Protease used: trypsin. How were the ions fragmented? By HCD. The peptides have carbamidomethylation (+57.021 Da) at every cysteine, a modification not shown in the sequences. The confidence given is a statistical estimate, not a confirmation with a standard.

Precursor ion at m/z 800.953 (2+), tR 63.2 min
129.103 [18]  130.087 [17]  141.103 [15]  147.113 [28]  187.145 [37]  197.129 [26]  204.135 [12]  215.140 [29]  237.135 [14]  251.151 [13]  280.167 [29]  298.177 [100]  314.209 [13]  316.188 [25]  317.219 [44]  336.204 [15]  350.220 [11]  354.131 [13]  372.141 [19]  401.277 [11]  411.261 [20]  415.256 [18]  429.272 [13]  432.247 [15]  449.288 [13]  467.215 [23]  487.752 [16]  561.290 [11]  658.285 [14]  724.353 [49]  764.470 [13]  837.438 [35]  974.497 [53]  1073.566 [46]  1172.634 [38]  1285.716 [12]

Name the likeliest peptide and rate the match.
ITTIVVHIYEDGIK (99%)

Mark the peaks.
{"y1-H2O": 129.103, "y1-NH3": 130.087, "y1": 147.113, "a2": 187.145, "b2-H2O": 197.129, "b2": 215.140, "int VH": 237.135, "int HI": 251.151, "b3-H2O": 298.177, "int TIV": 314.209, "b3": 316.188, "y3": 317.219, "int VVH": 336.204, "int VHI": 350.220, "a4": 401.277, "b4-H2O": 411.261, "int TTIV": 415.256, "b4": 429.272, "y4": 432.247, "int IVVH": 449.288, "y8^2+": 487.752, "y5": 561.290, "y6": 724.353, "b7": 764.470, "y7": 837.438, "y8": 974.497, "y9": 1073.566, "y10": 1172.634, "y11": 1285.716}